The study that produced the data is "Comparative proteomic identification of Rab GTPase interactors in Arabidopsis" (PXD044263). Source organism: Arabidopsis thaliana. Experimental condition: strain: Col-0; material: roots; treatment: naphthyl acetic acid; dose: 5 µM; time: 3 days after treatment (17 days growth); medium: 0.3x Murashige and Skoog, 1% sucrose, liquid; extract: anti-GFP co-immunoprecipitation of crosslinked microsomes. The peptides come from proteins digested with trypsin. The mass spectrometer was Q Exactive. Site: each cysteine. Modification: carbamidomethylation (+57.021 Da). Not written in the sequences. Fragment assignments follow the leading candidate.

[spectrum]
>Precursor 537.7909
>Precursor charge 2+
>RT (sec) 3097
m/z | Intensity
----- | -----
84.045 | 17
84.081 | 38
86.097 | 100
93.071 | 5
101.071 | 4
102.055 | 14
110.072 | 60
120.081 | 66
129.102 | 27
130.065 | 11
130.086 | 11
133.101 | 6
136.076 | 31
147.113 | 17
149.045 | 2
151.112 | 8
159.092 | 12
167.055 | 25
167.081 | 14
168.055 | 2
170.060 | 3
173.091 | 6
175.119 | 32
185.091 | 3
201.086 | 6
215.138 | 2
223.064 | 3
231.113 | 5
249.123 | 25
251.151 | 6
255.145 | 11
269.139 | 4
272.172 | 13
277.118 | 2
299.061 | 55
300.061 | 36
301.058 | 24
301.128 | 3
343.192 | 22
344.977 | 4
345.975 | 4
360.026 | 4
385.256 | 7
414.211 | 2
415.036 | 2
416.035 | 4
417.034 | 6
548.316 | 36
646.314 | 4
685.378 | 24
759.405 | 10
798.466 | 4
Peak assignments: 84.045: imm. E-H2O | 86.097: imm. L/I | 102.055: a1+ | 110.072: imm. H | 120.081: imm. F | 136.076: imm. Y | 175.119: y1+ | 249.123: a2+ | 251.151: int. LH | 255.145: y2-NH3+ | 272.172: y2+ | 277.118: b2+ | 301.128: int. HY | 343.192: y5++ | 385.256: y3+ | 414.211: int. LHY | 548.316: y4+ | 685.378: y5+ | 798.466: y6+
Matches:
1. EFLHYLPR (prob. 99%)
Modifications: none
Intensity explained: 56%
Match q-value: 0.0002
Measured neutral mass: 1073.567 Da
Residues whose order the peaks leave open: E1-F2